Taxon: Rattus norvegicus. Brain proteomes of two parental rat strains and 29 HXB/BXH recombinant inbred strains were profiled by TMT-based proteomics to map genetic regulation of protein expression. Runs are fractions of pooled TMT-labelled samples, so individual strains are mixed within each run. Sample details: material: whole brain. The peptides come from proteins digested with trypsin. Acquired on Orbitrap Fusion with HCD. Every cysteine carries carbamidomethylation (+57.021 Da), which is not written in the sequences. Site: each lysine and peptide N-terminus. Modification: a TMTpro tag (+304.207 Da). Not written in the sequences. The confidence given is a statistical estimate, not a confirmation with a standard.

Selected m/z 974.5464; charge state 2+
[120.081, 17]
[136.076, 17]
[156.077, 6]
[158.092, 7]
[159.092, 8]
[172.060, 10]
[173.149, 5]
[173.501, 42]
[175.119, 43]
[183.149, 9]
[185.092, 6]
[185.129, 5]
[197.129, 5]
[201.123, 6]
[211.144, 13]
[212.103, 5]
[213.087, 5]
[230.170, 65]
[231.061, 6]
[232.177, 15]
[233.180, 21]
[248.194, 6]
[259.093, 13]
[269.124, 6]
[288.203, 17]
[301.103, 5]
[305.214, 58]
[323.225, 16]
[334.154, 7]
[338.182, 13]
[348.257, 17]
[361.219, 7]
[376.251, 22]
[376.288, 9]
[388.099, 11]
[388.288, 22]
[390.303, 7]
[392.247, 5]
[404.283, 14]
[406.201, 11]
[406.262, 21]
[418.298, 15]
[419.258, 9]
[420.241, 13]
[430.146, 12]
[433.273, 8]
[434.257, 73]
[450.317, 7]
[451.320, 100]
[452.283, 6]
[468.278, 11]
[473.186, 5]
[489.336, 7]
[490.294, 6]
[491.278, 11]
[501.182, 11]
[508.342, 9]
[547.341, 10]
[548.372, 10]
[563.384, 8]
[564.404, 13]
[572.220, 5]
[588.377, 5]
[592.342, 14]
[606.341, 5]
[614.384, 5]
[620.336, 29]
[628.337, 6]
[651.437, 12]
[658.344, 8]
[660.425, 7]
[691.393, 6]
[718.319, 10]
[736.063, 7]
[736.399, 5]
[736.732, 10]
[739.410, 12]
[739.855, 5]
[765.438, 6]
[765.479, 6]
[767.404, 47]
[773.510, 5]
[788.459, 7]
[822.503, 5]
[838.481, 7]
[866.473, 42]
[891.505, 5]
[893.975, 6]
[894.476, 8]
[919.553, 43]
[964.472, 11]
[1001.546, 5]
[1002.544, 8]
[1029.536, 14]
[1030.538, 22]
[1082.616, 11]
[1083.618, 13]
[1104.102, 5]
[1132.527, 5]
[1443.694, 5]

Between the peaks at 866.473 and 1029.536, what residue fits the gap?
The gap amounts to 163.063; the matching residue is tyrosine (Y) at residue mass 163.063.

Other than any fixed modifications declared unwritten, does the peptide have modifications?
The answer is no.

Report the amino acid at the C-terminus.
The residue is lysine (K).

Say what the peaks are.
451.320 → y1 +K
564.404 → y2 +L
651.437 → y3 +S
765.479 → y4 +N
822.503 → y5 +G
919.553 → y6 +P
1082.616 → y7 +Y
434.257 → b1 +E
620.336 → b2 +W
767.404 → b3 +F
866.473 → b4 +V
1029.536 → b5 +Y
406.262 → a1
592.342 → a2
739.410 → a3
838.481 → a4
1001.546 → a5
269.124 → internal PGN
120.081 → immonium F
136.076 → immonium Y
159.092 → immonium W
305.214 → intact tag
1083.618 → y7 isotope

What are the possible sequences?
* EWFVYPGNSLK (0.99)

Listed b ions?
b1, b2, b3, b4 and b5.

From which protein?
Constitutive coactivator of peroxisome proliferator-activated receptor gamma (Fam120b, A0A0G2K8J8), residues 526 to 536; it is shared, with other genes numbering 1.

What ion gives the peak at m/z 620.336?
m/z 620.336 is identified as b2, representing the first 2 residues (EW), charge 1+.